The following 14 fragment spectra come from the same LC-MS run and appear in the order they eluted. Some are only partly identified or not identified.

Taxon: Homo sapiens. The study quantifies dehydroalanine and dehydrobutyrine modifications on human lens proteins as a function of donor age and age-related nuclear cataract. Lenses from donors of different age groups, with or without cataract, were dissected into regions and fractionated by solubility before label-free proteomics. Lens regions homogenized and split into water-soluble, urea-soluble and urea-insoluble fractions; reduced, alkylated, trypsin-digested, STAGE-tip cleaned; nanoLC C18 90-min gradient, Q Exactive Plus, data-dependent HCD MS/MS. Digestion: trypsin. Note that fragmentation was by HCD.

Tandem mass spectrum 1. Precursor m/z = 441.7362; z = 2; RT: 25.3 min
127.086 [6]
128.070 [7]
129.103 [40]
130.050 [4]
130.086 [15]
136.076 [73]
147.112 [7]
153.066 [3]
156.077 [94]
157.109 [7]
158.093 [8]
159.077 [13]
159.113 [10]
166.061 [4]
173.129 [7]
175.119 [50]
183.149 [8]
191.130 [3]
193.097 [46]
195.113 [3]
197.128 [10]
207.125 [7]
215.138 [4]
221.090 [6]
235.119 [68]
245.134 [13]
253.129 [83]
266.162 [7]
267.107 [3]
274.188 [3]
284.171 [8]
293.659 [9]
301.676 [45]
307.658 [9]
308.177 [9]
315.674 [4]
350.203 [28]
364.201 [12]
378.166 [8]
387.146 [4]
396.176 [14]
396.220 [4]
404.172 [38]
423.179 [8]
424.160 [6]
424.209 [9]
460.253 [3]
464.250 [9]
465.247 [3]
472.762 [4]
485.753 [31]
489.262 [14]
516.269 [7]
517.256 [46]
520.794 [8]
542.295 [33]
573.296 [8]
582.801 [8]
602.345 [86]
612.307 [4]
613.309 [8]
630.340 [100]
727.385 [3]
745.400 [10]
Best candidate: SC(cam)RLIPH
Confidence: 0.75
Not ruled out: SC(cam)RIIPH (0.10)
Mass alone cannot separate the I and L versions.
Neutral mass: 881.458 Da
Fragment assignments (first sequence): 630.340 (b5); 156.077 (y1); 602.345 (a5); 253.129 (y2); 235.119 (y2-H2O); 517.256 (b4); 404.172 (b3); 489.262 (a4); 364.201 (b6++); 613.309 (b5-NH3); 387.146 (b3-NH3); 315.674 (b5++)

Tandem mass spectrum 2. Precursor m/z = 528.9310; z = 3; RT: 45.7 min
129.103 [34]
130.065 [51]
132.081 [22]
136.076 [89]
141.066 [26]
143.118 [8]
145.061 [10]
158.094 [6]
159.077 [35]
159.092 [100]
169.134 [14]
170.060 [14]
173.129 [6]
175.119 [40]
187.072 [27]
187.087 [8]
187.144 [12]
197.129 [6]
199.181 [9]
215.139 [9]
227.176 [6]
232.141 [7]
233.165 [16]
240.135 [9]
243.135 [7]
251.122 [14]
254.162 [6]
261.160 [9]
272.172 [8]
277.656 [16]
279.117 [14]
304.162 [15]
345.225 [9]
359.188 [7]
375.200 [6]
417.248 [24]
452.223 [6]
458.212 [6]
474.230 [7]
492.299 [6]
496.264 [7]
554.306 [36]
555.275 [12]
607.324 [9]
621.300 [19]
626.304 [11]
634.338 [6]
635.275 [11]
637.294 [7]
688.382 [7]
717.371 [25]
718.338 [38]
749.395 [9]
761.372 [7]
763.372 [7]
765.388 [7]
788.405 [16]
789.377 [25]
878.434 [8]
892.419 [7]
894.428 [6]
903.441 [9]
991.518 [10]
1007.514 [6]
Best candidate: unassigned
Neutral mass: 1583.771 Da

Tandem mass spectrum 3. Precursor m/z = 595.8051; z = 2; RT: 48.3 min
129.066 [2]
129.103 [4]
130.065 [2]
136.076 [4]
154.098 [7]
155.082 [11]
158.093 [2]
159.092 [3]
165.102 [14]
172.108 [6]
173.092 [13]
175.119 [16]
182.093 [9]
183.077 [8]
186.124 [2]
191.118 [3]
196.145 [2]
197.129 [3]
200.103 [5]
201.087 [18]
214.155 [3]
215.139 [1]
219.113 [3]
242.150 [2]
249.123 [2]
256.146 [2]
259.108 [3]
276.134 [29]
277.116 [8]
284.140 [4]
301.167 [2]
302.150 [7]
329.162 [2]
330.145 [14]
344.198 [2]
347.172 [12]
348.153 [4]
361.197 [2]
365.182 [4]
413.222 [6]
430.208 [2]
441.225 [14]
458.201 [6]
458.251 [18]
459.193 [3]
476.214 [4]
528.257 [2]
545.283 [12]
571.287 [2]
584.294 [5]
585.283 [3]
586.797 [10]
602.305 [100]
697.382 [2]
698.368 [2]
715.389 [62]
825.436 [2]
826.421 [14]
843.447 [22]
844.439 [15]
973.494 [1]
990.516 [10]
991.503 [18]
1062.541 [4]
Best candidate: QAFQ(deam)IGSPWR
Confidence: 0.65
Not ruled out: Q(deam)AFQIGSPWR (0.30)
Same sequence; the site is what is uncertain.
Neutral mass: 1189.596 Da
Fragment assignments (first sequence): 602.305 (y5); 715.389 (y6); 991.503 (y8); 458.251 (y3); 175.119 (y1); 844.439 (y7); 826.421 (y7-H2O); 441.225 (y3-NH3); 330.145 (b3-NH3); 347.172 (b3); 545.283 (y4); 586.797 (parent-H2O++); 182.093 (b2-H2O); 183.077 (b2-NH3); 172.108 (a2); 458.201 (b4-H2O); 584.294 (y5-H2O); 200.103 (b2); 348.153 (int(AFQ(deam))); 476.214 (b4); 284.140 (int(PW)); 1062.541 (y9); 159.092 (W immonium); 191.118 (int(AF-CO)); 585.283 (y5-NH3); 459.193 (b4-NH3); 219.113 (int(AF)); 528.257 (y4-NH3); 329.162 (b3-H2O); 256.146 (int(PW-CO)); 571.287 (b5-H2O); 698.368 (y6-NH3); 158.093 (y1-NH3); 361.197 (y2); 697.382 (y6-H2O); 973.494 (y8-H2O)

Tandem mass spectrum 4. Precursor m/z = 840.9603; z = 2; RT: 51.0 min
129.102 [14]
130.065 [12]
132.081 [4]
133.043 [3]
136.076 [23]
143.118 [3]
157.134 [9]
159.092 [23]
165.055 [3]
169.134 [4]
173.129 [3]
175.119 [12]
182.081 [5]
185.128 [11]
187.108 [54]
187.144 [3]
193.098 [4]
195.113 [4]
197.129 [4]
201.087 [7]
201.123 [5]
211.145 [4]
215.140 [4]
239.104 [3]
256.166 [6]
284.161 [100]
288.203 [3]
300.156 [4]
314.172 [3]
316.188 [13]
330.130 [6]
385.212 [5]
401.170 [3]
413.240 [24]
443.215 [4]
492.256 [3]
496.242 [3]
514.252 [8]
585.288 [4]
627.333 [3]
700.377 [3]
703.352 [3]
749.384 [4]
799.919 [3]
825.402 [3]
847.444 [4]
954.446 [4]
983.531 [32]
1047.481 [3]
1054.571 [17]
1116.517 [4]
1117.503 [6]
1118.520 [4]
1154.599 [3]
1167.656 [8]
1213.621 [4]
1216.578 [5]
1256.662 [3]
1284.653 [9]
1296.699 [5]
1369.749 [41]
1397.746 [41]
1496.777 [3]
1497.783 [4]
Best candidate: AIAEELAPERGFLPPA
Confidence: 0.99
Not ruled out: nothing close
Elemental formula: C77H121N19O23 | Matched intensity: 63% | Neutral mass: 1679.906 Da
Fragment assignments: 284.161 (y3); 187.108 (y2); 1397.746 (b13); 1369.749 (a13); 983.531 (y9); 1054.571 (y10); 185.128 (b2); 157.134 (a2); 1284.653 (b12); 514.252 (b5); 1167.656 (y11); 201.087 (int(AE)); 330.130 (int(AEE)); 256.166 (b3); 385.212 (b4); 1296.699 (y12); 1497.783 (y14 isotope); 195.113 (int(PP)); 211.145 (int(LP)); 443.215 (int(IAEE)); 700.377 (int(PERGFL)); 1256.662 (a12); 627.333 (b6); 1496.777 (y14); 314.172 (int(IAE)); 496.242 (b5-H2O)

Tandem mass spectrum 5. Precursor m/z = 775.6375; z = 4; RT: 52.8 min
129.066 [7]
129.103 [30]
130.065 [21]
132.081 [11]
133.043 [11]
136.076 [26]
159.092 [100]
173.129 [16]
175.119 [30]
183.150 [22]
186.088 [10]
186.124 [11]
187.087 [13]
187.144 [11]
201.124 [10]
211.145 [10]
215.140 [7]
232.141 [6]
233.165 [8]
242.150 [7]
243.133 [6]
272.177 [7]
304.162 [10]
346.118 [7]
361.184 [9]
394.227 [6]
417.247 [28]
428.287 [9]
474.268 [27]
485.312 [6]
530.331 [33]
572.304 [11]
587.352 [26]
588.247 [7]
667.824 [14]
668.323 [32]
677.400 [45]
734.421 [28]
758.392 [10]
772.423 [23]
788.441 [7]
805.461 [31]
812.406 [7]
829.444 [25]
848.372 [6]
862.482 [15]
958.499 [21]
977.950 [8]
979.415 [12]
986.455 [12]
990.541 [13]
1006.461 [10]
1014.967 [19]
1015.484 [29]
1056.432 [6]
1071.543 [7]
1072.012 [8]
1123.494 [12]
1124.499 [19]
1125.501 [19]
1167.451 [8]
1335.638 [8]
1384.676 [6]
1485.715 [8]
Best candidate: unassigned
Neutral mass: 3098.521 Da

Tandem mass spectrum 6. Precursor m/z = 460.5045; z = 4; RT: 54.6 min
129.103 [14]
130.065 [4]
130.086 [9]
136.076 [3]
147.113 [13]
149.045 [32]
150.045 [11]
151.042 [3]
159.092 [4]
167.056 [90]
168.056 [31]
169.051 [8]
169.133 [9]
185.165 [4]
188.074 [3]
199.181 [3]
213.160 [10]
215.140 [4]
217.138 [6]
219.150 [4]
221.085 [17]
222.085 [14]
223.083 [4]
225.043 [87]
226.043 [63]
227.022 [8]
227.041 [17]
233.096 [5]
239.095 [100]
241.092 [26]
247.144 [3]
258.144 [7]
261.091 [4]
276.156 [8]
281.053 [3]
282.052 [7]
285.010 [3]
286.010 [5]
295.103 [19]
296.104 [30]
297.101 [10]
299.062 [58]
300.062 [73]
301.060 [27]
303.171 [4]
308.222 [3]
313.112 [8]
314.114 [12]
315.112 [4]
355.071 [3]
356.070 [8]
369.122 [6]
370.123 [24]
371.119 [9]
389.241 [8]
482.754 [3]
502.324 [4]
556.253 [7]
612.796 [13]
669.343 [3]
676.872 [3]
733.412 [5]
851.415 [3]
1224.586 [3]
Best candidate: LMELHRQ(deam)WELLLEK
Confidence: 0.85
Not ruled out: nothing close
Elemental formula: C84H135N21O23S | Matched intensity: 10% | Neutral mass: 1837.989 Da
Fragment assignments: 129.103 (y1-H2O); 147.113 (y1); 612.796 (b9++); 130.086 (y1-NH3); 389.241 (y3); 276.156 (y2); 258.144 (y2-H2O); 217.138 (a2); 733.412 (y11++); 159.092 (W immonium); 502.324 (y4); 669.343 (b10++); 676.872 (y10++); 1224.586 (b9)

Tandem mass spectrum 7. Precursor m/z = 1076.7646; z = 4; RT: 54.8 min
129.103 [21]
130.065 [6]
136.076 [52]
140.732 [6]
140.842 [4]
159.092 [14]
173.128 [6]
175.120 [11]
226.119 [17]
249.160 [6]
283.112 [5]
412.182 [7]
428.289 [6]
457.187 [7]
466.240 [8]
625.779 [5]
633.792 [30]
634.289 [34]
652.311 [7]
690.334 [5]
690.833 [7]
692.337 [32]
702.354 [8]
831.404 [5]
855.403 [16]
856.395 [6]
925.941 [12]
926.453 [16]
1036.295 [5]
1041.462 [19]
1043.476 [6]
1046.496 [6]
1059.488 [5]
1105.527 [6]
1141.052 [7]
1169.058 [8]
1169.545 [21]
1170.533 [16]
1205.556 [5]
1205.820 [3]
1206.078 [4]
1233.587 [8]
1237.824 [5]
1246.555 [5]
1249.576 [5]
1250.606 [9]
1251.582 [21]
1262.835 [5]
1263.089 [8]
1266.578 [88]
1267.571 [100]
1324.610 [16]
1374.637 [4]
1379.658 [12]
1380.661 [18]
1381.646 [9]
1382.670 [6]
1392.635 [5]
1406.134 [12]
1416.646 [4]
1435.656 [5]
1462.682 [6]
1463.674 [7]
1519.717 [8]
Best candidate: C(cam)NSIKVEGGTWAVYERPN(deam)FAGYM(ox)YILPQGEYPEYQR with an M+1 precursor
Confidence: 0.90
Not ruled out: nothing close
Elemental formula: C195H280N48O59S2 | Matched intensity: 69% | Neutral mass: 4303.029 Da (M+1 peak)
Fragment assignments: 1267.571 (y10 isotope); 1266.578 (y10); 136.076 (Y immonium); 634.289 (y10++ isotope); 692.337 (y5); 633.792 (y10++); 1041.462 (y8); 1380.661 (y11 isotope); 226.119 (int(PQ)); 1324.610 (b23++); 855.403 (y6); 159.092 (W immonium); 1379.658 (y11); 925.941 (b16++); 1406.134 (b24++); 175.120 (y1); 1381.646 (y35+++); 466.240 (y3); 702.354 (b6); 690.833 (y11++ isotope); 1141.052 (b20++); 652.311 (b12++); 412.182 (int(PQGE)); 457.187 (b4-H2O); 1046.496 (b10); 428.289 (int(SIKV)); 1462.682 (b25++); 1105.527 (b19++); 690.334 (y11++); 831.404 (b7)

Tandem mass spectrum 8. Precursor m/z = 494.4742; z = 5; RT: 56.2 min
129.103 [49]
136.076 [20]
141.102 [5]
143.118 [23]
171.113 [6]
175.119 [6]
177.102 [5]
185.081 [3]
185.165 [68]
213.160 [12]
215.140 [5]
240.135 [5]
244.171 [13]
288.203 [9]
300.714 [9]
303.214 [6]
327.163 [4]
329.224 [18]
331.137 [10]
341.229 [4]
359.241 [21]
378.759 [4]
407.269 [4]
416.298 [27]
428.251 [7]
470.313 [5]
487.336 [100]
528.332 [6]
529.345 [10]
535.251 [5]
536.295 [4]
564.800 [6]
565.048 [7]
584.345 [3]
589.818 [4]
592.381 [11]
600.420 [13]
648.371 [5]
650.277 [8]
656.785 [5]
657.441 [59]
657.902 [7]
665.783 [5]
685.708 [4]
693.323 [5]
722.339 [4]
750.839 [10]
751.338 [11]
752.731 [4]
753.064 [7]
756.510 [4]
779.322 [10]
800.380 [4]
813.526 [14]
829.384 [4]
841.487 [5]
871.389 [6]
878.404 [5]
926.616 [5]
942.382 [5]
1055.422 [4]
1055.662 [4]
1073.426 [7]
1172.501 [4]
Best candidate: EVYRILN(deam)GEM(ox)QIFSGLIALRK with an M+1 precursor
Confidence: 0.45
Not ruled out: EVYRILN(deam)GEM(ox)Q(deam)IFSGLIALRK (0.10)
The extra dalton could be deamidation or an isotope peak.
Neutral mass: 2467.335 Da (M+1 peak)
Fragment assignments (first sequence): 487.336 (y4); 129.103 (y1-H2O); 416.298 (y3); 136.076 (Y immonium); 600.420 (y5); 244.171 (y4++); 300.714 (y5++); 303.214 (y2); 470.313 (y4-NH3); 341.229 (int(ALR))

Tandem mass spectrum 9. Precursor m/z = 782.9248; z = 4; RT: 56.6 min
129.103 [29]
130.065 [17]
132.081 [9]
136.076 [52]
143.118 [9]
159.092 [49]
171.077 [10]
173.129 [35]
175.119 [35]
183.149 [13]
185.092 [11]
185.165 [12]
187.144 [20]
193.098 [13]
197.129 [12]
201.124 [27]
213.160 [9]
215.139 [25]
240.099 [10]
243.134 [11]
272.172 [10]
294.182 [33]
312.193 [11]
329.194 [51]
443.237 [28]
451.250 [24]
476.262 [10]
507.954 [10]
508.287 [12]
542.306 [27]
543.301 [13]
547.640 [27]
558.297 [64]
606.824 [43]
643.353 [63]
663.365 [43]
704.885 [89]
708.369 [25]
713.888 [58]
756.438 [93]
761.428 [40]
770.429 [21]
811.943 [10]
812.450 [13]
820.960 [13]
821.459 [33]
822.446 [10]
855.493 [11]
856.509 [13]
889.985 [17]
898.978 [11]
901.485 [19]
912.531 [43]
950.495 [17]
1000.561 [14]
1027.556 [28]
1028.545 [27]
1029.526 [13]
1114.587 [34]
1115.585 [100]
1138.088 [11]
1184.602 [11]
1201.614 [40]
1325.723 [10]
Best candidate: KYRIPAD(cam)VDPLTITSSLSSDGVLTVNGPR
Confidence: 0.25
Not ruled out: (cam)-KYRIPADVDPLTITSSLSSDGVLTVNGPR (0.25); K(cam)YRIPADVDPLTITSSLSSDGVLTVNGPR (0.10)
Same sequence; the site is what is uncertain.
Neutral mass: 3127.670 Da
Fragment assignments (first sequence): 1115.585 (b9); 756.438 (y7); 704.885 (b12-H2O++); 558.297 (b9++); 643.353 (y6); 713.888 (b12++); 136.076 (Y immonium); 329.194 (y3); 663.365 (b11++); 912.531 (y9); 606.824 (b10++); 761.428 (b13-H2O++); 1201.614 (y12); 175.119 (y1); 173.129 (int(SL-CO)); 1114.587 (y11); 294.182 (int(PLT-H2O)); 443.237 (y4); 1027.556 (y10); 542.306 (y5); 201.124 (int(SL)); 547.640 (b14+++); 215.139 (int(LT)); 451.250 (b7++); 770.429 (b13++); 187.144 (int(LT-CO)); 901.485 (b7); 1000.561 (b8); 812.450 (b14-NH3++); 820.960 (b14++); 185.165 (int(VL-CO)); 197.129 (int(LT-H2O)); 312.193 (int(PLT)); 1184.602 (y12-NH3); 898.978 (b16-H2O++); 1325.723 (b11); 272.172 (y2); 476.262 (b12+++); 811.943 (b14-H2O++); 213.160 (int(VL))

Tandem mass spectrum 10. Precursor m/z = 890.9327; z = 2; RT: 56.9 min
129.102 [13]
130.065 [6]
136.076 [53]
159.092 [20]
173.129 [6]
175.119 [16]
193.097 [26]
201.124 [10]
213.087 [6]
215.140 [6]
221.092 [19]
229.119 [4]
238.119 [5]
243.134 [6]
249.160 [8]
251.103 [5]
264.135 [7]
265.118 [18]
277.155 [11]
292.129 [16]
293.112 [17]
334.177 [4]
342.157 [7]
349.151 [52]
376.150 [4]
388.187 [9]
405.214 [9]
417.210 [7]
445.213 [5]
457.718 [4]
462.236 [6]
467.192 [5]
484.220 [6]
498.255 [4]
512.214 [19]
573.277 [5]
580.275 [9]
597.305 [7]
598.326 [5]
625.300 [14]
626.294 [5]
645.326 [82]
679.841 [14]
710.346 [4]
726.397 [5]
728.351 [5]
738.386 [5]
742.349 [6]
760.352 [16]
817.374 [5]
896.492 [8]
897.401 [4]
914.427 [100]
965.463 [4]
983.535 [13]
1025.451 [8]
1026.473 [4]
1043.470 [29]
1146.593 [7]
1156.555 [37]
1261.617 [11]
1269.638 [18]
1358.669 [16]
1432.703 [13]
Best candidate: GYQYLLEPGDFRHW
Confidence: 0.99
Not ruled out: nothing close
Elemental formula: C85H113N21O22 | Matched intensity: 71% | Neutral mass: 1779.851 Da
Fragment assignments: 914.427 (y7); 645.326 (y4); 136.076 (Y immonium); 349.151 (b3); 1156.555 (y9); 1043.470 (y8); 193.097 (a2); 159.092 (W immonium); 221.092 (b2); 512.214 (b4); 1269.638 (y10); 760.352 (y5); 292.129 (int(YQ)); 625.300 (b5); 1432.703 (y11); 277.155 (int(YL)); 405.214 (int(QYL)); 249.160 (int(YL-CO)); 1025.451 (y8-H2O); 597.305 (a5); 342.157 (y2); 264.135 (int(YQ-CO)); 243.134 (int(LE)); 484.220 (a4); 742.349 (y5-H2O); 215.140 (int(LE-CO)); 738.386 (b6); 573.277 (int(PGDFR)); 817.374 (y6); 897.401 (y7-NH3); 498.255 (y3); 457.718 (y7++)

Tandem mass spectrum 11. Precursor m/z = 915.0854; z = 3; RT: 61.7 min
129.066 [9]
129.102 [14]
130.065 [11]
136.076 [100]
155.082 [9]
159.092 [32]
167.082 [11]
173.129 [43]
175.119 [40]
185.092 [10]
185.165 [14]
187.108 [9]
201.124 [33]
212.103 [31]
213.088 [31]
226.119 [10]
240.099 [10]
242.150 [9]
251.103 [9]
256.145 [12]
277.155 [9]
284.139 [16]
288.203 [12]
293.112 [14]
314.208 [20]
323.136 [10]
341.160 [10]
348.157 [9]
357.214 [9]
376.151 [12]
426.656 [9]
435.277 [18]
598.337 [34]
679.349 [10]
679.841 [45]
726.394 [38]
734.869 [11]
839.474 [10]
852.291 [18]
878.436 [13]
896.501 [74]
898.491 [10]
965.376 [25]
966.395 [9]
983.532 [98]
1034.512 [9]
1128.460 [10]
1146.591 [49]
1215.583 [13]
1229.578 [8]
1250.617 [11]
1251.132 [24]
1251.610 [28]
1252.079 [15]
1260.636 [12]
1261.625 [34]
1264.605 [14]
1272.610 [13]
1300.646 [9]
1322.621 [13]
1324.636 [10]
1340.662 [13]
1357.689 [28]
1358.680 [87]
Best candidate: VDSGC(cam)WM(ox)LYEQPN(deam)YSGLQYFLR
Confidence: 0.65
Not ruled out: VDSGC(cam)WM(ox)LYEQPNYSGLQYFLR with an M+1 precursor (0.25); VDSGC(cam)W(ox)MLYEQPN(deam)YSGLQYFLR (0.05)
Neutral mass: 2742.234 Da
Fragment assignments (first sequence): 136.076 (Y immonium); 983.532 (y8); 1358.680 (y11); 896.501 (y7); 1146.591 (y9); 679.841 (y11++); 175.119 (y1); 726.394 (y5); 1261.625 (y10); 598.337 (y4); 159.092 (W immonium); 213.088 (int(PN(deam))); 965.376 (b8); 435.277 (y3); 852.291 (b7); 293.112 (int(YE)); 1340.662 (y11-H2O); 376.151 (int(PN(deam)Y)); 288.203 (y2); 734.869 (y12-H2O++); 1128.460 (b9); 226.119 (int(QP)); 185.092 (int(PN(deam)-CO)); 839.474 (y6); 251.103 (int(YS)); 242.150 (int(LQ)); 187.108 (a2); 277.155 (int(LY))

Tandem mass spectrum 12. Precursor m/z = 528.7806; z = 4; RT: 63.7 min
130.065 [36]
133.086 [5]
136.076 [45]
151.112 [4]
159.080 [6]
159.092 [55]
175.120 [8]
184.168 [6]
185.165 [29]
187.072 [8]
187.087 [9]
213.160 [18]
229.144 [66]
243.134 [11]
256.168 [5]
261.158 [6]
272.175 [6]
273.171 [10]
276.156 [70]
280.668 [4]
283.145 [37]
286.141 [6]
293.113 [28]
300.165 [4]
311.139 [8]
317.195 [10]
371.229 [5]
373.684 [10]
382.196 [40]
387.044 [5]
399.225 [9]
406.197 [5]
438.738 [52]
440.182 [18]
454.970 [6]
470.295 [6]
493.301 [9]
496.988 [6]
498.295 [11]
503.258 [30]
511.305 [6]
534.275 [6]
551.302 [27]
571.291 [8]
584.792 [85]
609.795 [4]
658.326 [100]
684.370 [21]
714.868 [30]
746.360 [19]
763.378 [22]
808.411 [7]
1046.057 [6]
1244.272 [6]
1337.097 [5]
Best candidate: VLEGVWIFYELPN(deam)YRGR
Confidence: 0.99
Not ruled out: nothing close
Elemental formula: C101H146N24O26 | Matched intensity: 78% | Neutral mass: 2111.093 Da
Fragment assignments: 658.326 (y10++); 584.792 (y9++); 276.156 (y4++); 159.092 (W immonium); 438.738 (y7++); 136.076 (Y immonium); 382.196 (y6++); 283.145 (int(FY-CO)); 503.258 (y8++); 714.868 (y11++); 185.165 (a2); 293.113 (int(YE)); 551.302 (y4); 763.378 (y6); 684.370 (b6); 746.360 (y6-NH3); 213.160 (b2); 440.182 (int(FYE)); 243.134 (int(LE)); 498.295 (b5); 373.684 (y6-NH3++); 399.225 (b4); 187.072 (int(EG)); 311.139 (int(FY)); 175.120 (y1); 286.141 (int(EGV)); 470.295 (a5); 534.275 (y4-NH3); 261.158 (int(IF)); 406.197 (int(YEL)); 371.229 (a4)

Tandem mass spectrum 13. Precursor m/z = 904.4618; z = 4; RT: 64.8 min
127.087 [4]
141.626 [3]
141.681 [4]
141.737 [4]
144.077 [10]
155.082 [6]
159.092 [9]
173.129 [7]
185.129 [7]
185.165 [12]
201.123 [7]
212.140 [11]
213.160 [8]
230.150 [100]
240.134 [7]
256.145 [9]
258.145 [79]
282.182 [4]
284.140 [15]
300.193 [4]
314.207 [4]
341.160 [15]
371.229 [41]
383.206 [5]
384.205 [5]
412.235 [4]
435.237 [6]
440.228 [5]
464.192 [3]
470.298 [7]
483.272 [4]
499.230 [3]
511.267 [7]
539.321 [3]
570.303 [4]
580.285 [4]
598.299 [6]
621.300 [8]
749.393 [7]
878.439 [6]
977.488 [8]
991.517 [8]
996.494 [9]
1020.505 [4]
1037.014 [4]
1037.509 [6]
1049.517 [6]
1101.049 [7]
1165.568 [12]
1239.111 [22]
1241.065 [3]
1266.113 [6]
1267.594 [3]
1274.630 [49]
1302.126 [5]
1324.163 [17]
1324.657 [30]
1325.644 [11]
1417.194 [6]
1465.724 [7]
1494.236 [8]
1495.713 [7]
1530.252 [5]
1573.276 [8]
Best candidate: unidentified
Neutral mass: 3613.818 Da

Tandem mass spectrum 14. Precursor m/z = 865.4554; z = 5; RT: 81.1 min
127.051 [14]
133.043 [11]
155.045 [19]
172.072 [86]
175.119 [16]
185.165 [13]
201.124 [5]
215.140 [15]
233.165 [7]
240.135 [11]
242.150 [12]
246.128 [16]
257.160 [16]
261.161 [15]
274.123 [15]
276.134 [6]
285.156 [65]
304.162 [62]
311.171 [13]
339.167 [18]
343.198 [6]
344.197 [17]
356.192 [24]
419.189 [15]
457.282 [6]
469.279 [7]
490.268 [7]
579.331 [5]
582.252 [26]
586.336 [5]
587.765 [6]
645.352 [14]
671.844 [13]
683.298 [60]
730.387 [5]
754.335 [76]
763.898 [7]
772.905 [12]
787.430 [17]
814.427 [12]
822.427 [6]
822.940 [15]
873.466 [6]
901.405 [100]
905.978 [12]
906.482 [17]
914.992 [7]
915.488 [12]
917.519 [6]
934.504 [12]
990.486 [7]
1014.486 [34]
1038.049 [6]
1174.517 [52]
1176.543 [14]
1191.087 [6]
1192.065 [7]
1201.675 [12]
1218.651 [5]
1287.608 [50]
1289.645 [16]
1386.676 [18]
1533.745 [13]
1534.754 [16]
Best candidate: GNLALNTLHPAVSVGQ(deam)ATTVEIFLTLQFVLC(cam)IFATYDER
Confidence: 0.80
Not ruled out: GNLALN(deam)TLHPAVSVGQATTVEIFLTLQFVLC(cam)IFATYDER (0.05)
Same sequence; the site is what is uncertain.
Neutral mass: 4322.241 Da
Fragment assignments (first sequence): 901.405 (y7); 172.072 (b2); 754.335 (y6); 285.156 (b3); 304.162 (y2); 683.298 (y5); 1174.517 (y9); 1287.608 (y10); 1014.486 (y8); 582.252 (y4); 356.192 (b4); 155.045 (b2-NH3); 339.167 (b4-NH3); 1386.676 (y11); 787.430 (b16++); 246.128 (int(LC(cam)-CO)); 257.160 (a3); 1534.754 (y12 isotope); 175.119 (y1); 274.123 (int(LC(cam))); 822.940 (b17++); 215.140 (int(TL)); 261.161 (int(IF)); 419.189 (y3); 1533.745 (y12); 915.488 (b19-NH3++); 814.427 (b17-NH3++); 242.150 (int(LQ)); 934.504 (b9); 1201.675 (b12); 133.043 (C(cam) immonium); 233.165 (int(IF-CO)); 469.279 (b5); 490.268 (int(TLQF)); 914.992 (b19-H2O++); 343.198 (int(TLQ)); 276.134 (int(QF)); 1038.049 (b21++); 873.466 (b18++); 587.765 (y9++); 201.124 (int(TV))